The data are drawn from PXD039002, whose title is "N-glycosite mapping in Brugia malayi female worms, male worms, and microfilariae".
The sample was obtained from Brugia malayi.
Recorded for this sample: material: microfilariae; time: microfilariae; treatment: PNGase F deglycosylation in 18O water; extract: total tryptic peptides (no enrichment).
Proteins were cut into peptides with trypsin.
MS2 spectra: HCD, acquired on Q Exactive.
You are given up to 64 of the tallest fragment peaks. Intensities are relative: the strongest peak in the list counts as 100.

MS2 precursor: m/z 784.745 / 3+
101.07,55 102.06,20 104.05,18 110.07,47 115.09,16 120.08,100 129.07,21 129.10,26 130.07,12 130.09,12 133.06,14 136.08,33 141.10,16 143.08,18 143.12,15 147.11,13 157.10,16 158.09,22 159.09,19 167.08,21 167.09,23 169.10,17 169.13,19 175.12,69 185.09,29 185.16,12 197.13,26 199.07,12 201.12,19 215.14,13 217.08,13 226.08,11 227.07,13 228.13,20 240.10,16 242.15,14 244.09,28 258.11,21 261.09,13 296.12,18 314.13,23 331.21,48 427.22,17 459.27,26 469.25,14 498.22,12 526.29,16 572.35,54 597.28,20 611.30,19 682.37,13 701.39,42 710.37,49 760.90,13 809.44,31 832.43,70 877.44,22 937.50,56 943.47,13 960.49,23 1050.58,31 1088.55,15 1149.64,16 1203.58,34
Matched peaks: 101.07 (imm. Q); 102.06 (imm. E); 104.05 (imm. M); 129.10 (int. GV-CO); 157.10 (int. GV); 158.09 (y1-NH3); 167.08 (int. PS-H2O); 169.13 (a2); 175.12 (y1); 185.09 (int. PS); 197.13 (b2); 199.07 (int. SE-H2O); 217.08 (int. SE); 228.13 (int. VQ); 242.15 (int. QI); 244.09 (int. DQ); 261.09 (int. ME); 296.12 (int. PSE-H2O); 314.13 (int. PSE); 331.21 (y3); 427.22 (int. PSEL); 459.27 (y4); 498.22 (int. PSPSE); 526.29 (int. PSELV); 572.35 (y5); 597.28 (b6); 611.30 (int. PSPSEL); 682.37 (a7); 701.39 (y6); 710.37 (b7); 809.44 (b8); 832.43 (y7); 937.50 (b9); 943.47 (y8-NH3); 960.49 (y8); 1050.58 (b10); 1088.55 (y9); 1149.64 (b11); 1203.58 (y10)
Peptide call: VPSPSELVQIVDQQMELQGVR
Estimated probability: 99%
Modifications: none
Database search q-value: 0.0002
Protein: Bm2609 (Bm2609, A0A0I9N8N9)
Taxon: Brugia malayi
Stretches of unproven order: V1-P2, S3-E6, G19-V20